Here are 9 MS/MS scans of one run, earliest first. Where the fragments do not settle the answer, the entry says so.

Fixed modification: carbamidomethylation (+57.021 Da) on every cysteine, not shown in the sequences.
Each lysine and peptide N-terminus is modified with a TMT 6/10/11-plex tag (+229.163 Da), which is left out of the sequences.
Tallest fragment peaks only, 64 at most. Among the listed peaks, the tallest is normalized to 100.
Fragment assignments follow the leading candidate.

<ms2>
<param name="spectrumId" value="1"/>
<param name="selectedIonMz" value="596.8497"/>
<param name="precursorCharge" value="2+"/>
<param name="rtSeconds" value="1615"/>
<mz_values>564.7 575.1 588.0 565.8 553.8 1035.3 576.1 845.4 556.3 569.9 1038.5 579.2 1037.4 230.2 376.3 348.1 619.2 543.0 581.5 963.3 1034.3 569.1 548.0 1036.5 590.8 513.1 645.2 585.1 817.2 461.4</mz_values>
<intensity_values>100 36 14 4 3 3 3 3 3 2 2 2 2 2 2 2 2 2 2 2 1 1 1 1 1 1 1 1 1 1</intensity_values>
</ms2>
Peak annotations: [(556.3, "y3-18"), (588.0, "prec-18^2")]
Assignment: SGSGTPTK - 0.75

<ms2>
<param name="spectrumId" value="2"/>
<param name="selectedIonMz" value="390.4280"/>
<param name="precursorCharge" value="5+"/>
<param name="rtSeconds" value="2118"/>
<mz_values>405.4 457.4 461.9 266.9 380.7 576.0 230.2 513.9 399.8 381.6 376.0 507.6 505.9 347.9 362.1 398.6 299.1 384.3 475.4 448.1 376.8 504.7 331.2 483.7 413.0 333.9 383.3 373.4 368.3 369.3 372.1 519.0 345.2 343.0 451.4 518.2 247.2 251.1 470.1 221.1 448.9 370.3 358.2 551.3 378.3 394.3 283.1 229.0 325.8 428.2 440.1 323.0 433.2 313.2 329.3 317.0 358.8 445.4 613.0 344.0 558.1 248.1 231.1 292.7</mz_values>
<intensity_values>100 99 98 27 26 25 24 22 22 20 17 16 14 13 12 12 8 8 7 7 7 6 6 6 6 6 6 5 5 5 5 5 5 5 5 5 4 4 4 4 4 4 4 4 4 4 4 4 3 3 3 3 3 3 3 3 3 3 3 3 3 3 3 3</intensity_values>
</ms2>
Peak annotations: [(376.0, "y1"), (266.9, "y2^2"), (399.8, "y4^2"), (457.4, "y5^2"), (513.9, "y6^2"), (380.7, "y7^3"), (299.1, "b3^2"), (347.9, "b4^2"), (405.4, "b5^2"), (461.9, "b6^2"), (576.0, "b8^2")]
Assignment: RPNPDILDHERK - 0.99

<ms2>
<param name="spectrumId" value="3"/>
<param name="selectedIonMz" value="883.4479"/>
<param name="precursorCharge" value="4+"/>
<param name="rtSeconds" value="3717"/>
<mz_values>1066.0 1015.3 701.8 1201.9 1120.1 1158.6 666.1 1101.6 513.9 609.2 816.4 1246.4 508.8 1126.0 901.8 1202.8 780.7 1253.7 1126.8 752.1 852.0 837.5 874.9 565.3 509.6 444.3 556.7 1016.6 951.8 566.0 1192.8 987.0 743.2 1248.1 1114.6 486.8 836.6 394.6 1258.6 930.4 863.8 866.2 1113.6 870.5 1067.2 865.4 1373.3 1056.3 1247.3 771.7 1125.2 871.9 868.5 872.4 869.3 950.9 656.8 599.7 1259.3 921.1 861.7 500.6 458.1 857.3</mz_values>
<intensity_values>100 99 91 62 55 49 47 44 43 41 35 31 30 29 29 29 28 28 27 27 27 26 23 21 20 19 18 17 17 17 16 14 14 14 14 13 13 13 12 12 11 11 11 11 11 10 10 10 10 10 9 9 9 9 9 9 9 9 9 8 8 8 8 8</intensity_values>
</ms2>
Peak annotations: [(870.5, "y8"), (513.9, "y9^2"), (901.8, "y17^2"), (950.9, "y18^2"), (1015.3, "y20^2"), (1066.0, "y21^2"), (1201.9, "y24^2"), (1258.6, "y25^2"), (1016.6, "b6"), (508.8, "b6^2"), (565.3, "b7^2"), (666.1, "b9^2"), (701.8, "b10^2"), (752.1, "b11^2"), (780.7, "b12^2"), (816.4, "b13^2"), (921.1, "b15-18^2"), (609.2, "b8^2 or y5-18")]
Assignment: KAEGATLSNATGAVESTSQAGDRGSVSSYDR - 0.99

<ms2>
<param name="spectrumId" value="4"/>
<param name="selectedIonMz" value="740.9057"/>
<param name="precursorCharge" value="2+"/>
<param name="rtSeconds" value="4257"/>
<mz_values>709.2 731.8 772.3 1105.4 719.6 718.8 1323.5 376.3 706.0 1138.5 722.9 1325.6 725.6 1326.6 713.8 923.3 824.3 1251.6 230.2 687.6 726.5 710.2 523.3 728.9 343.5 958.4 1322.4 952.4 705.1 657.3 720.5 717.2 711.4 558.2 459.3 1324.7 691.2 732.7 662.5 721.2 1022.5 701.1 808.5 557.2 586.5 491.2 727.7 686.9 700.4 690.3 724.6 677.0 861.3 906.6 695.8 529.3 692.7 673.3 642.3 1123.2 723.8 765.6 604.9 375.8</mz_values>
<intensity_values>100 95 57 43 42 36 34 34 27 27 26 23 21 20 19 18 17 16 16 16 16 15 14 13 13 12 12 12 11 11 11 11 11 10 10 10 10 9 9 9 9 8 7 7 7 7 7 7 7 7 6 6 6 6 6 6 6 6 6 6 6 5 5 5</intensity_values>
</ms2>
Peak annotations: [(376.3, "y1"), (491.2, "y2"), (721.2, "y4"), (808.5, "y5"), (952.4, "y7"), (1138.5, "y8"), (343.5, "b1"), (529.3, "b2"), (586.5, "b3"), (673.3, "b4"), (861.3, "b6"), (1105.4, "b8"), (558.2, "a3"), (731.8, "prec-18^2")]
Assignment: IWGSSTEDK - 0.99

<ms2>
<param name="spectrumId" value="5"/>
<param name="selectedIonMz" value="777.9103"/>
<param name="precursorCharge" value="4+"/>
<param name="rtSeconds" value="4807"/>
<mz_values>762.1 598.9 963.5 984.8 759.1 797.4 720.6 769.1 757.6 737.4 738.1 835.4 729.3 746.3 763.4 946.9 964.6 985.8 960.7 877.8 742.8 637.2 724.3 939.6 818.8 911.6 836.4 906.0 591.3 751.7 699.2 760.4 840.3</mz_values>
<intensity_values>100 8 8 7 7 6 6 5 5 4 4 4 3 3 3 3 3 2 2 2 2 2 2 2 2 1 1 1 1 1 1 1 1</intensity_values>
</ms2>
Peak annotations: [(835.4, "y6"), (836.4, "y6 iso1")]
Assignment: M[+15.9949]TVAFEFEDKKEDDESAGK - 0.98

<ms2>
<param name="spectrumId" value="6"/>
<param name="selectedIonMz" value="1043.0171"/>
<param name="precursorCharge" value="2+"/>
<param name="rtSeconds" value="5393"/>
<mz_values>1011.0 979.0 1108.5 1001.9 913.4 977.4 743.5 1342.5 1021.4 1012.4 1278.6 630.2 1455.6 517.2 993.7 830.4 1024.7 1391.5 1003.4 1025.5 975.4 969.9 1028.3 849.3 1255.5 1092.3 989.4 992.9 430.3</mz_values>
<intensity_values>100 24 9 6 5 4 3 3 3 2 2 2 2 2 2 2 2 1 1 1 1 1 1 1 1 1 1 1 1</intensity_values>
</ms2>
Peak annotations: [(977.4, "y6"), (1342.5, "y9"), (630.2, "b4"), (743.5, "b5"), (1108.5, "b8")]
Assignment: EASILSYDGSM[+15.9949]YM[+15.9949]K - 0.90

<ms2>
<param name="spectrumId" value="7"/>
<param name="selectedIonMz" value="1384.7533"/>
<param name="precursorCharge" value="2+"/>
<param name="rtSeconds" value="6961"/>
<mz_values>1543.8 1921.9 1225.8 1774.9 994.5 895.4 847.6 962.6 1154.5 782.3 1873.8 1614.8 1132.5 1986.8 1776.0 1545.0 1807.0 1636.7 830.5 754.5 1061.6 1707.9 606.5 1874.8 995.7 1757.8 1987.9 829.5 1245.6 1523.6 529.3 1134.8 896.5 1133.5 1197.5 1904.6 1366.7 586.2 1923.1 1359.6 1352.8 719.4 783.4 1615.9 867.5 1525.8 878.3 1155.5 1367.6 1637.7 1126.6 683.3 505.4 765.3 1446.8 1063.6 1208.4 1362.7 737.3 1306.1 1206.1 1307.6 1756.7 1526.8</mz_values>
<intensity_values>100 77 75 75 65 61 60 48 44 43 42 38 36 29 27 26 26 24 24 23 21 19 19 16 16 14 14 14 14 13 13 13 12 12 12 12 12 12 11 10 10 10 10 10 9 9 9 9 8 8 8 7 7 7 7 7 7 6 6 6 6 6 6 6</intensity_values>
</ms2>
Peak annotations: [(505.4, "y2"), (606.5, "y3"), (719.4, "y4"), (847.6, "y5"), (962.6, "y6"), (1061.6, "y7"), (1132.5, "y8"), (1245.6, "y9"), (1359.6, "y10"), (1446.8, "y11"), (1543.8, "y12"), (1614.8, "y13"), (1774.9, "y14"), (1873.8, "y15"), (1986.8, "y16"), (1206.1, "y21^2"), (529.3, "b3"), (586.2, "b4"), (683.3, "b5"), (782.3, "b6"), (895.4, "b7"), (994.5, "b8"), (1154.5, "b9"), (1225.8, "b10"), (1523.6, "b13"), (1636.7, "b14"), (1707.9, "b15"), (1807.0, "b16"), (1921.9, "b17"), (829.5, "y5-18"), (830.5, "y5-17"), (1525.8, "y12-18"), (1756.7, "y14-18"), (1757.8, "y14-17"), (765.3, "b6-17"), (878.3, "b7-17"), (1208.4, "b10-17"), (754.5, "a6"), (867.5, "a7"), (1126.6, "a9"), (783.4, "b6 iso1"), (896.5, "b7 iso1"), (995.7, "b8 iso1"), (1133.5, "y8 iso1"), (1155.5, "b9 iso1"), (1545.0, "y12 iso1"), (1615.9, "y13 iso1"), (1637.7, "b14 iso1"), (1776.0, "y14 iso1"), (1874.8, "y15 iso1"), (1923.1, "b17 iso1"), (1987.9, "y16 iso1")]
Assignment: QGNGPVLVCAPSNIAVDQLTEK - 0.99

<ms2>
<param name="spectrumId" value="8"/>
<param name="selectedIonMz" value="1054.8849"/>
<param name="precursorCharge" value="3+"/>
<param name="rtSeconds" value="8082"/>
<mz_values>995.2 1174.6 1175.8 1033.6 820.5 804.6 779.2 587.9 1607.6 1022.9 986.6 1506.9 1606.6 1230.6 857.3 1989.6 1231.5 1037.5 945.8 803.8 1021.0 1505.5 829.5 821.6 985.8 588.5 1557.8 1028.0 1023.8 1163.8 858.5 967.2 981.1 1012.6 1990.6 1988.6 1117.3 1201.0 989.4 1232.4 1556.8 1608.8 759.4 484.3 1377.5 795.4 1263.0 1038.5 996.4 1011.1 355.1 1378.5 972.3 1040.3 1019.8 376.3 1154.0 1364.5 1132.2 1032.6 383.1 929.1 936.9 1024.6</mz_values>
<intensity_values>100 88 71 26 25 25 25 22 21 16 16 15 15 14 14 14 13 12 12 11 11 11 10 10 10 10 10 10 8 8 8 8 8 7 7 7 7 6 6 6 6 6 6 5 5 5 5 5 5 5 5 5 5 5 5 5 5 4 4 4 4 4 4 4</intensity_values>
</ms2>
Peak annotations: [(376.3, "y1"), (820.5, "y5"), (1174.6, "y8"), (587.9, "y8^2"), (1556.8, "y12"), (779.2, "y12^2"), (829.5, "y13^2"), (967.2, "y15^2"), (857.3, "b7"), (1230.6, "b10"), (1606.6, "b13"), (803.8, "b13^2"), (945.8, "b16^2"), (995.2, "b17^2"), (985.8, "b17-18^2"), (821.6, "y5 iso1"), (858.5, "b7 iso1"), (1175.8, "y8 iso1"), (1231.5, "b10 iso1")]
Assignment: GAGPESEPYIFQTPEGVPEQPSFLK - 0.90

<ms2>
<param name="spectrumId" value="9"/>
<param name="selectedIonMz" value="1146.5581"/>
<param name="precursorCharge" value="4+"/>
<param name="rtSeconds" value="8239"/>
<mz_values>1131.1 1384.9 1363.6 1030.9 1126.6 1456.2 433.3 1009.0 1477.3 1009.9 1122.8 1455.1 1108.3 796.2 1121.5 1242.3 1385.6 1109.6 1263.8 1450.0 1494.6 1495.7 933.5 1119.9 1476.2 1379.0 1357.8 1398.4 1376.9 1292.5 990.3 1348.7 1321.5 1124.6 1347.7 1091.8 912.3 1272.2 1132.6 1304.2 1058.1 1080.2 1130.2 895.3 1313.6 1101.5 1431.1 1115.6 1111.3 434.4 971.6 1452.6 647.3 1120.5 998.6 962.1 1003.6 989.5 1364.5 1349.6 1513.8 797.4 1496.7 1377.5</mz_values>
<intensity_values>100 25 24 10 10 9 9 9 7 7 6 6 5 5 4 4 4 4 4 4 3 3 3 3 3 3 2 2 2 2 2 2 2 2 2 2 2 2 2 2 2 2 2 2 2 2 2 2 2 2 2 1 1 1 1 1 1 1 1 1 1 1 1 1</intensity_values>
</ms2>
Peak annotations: [(433.3, "y2"), (1347.7, "y10"), (1494.6, "y11"), (1292.5, "y20^2"), (796.2, "b5"), (1030.9, "b25^3"), (434.4, "y2 iso1"), (797.4, "b5 iso1"), (1348.7, "y10 iso1"), (1495.7, "y11 iso1")]
Assignment: YSNSDVIIYVGCGERGNEM[+15.9949]SEVLRDFPELTMEVDGK - 0.60 / YSNSDVIIYVGCGERGNEMSEVLRDFPELTM[+15.9949]EVDGK - 0.30
These differ only in where the modification sits.

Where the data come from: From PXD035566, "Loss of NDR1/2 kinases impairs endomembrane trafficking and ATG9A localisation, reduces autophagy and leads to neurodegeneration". Biological source: Mus musculus. Hippocampus lysis, trypsin digestion, TMT 10-plex labelling, pooling, C18 cleanup, sequential TiO2/Fe-NTA phosphoenrichment (flow-through for total proteome), high-pH reversed-phase fractionation; DDA on Orbitrap Eclipse with HCD MS2 or SPS MS3. Peptides were generated by digestion with trypsin. MS/MS on Orbitrap Eclipse, fragmentation by CID. Fragments were measured at unit resolution, so match them within 0.5 m/z.